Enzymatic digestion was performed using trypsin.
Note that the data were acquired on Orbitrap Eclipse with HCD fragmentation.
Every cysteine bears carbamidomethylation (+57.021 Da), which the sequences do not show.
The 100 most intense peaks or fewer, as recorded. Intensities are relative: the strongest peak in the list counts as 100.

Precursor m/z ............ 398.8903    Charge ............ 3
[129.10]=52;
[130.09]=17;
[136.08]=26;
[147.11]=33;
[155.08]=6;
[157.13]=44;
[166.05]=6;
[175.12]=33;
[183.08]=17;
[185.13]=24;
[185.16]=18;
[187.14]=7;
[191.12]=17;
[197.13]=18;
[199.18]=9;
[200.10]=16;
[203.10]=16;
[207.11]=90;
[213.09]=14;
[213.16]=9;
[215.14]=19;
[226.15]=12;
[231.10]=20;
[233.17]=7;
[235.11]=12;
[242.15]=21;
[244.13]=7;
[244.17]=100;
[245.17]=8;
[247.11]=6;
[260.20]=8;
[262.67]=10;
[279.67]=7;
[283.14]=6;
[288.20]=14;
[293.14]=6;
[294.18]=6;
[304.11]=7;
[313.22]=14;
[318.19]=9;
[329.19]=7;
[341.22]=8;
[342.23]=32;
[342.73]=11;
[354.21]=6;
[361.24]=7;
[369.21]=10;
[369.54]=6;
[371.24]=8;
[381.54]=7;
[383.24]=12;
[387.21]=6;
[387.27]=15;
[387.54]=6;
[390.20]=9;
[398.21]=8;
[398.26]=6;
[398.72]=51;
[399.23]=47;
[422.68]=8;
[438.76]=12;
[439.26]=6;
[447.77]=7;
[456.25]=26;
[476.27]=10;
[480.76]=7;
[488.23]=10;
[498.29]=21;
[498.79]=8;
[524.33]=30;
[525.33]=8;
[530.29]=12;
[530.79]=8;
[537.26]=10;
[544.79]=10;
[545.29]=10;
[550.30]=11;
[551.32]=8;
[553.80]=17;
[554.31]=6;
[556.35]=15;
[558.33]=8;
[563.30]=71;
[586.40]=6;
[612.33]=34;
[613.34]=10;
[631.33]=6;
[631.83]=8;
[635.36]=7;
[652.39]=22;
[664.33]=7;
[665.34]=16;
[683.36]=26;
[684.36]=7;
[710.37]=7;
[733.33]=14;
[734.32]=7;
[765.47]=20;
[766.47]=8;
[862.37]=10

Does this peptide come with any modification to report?
No modification to report.

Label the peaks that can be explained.
y(1)+ 175.12; y(2)+ 288.20; y(3)+ 387.27; y(4)+ 524.33; y(4)++ 262.67; y(5)+ 652.39; y(6)+ 765.47; y(6)++ 383.24; y(7)++ 447.77; y(8)++ 498.29; b(2)+ 200.10; y(5)-NH3+ 635.36; y(5)-NH3++ 318.19; y(7)-H2O++ 438.76; y(9)-NH3++ 553.80; b(2)-NH3+ 183.08; b(3)-H2O+ 283.14; y(7)-H2O++ isotope 439.26; y(8)++ isotope 498.79; y(4)+ isotope 525.33; y(9)-NH3++ isotope 554.31; y(6)+ isotope 766.47

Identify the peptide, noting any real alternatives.
AQTELQHVLR, 0.99

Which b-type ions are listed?
b2.